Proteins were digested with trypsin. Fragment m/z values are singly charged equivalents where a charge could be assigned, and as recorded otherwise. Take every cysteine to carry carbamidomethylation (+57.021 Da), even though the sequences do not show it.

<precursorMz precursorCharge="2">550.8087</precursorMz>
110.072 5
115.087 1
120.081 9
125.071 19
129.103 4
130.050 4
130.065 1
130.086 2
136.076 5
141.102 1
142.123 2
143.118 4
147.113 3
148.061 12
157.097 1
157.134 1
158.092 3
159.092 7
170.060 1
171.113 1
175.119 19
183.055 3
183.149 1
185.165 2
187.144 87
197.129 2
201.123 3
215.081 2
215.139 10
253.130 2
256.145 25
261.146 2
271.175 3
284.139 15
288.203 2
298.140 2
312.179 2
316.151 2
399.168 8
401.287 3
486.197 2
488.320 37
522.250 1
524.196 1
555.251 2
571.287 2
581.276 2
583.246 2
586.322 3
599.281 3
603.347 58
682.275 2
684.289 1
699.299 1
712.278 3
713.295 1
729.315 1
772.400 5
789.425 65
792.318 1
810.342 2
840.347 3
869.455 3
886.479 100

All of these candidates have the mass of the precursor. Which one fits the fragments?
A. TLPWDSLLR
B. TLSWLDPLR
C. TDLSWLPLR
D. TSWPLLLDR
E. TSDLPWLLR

The answer is TLPWDSLLR, option A. For the b and y ions, the match counts are 8 for A, 4 for B, 2 for C, 1 for D and 3 for E.

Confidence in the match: 0.99
Assignments:
y7: 886.479
a2: 187.144
y6: 789.425
y5: 603.347
y4: 488.320
PW-CO internal: 256.145
y1: 175.119
PW internal: 284.139
b2: 215.139
PWD internal: 399.168
imm. W: 159.092
y6-NH3: 772.400
y2-NH3: 271.175
y1-NH3: 158.092
SL internal: 201.123
PWDSL internal: 599.281
y3: 401.287
y7-NH3: 869.455
y5-NH3: 586.322
PWDS internal: 486.197
y2: 288.203
b2-H2O: 197.129
DSL internal: 316.151
DSL-H2O internal: 298.140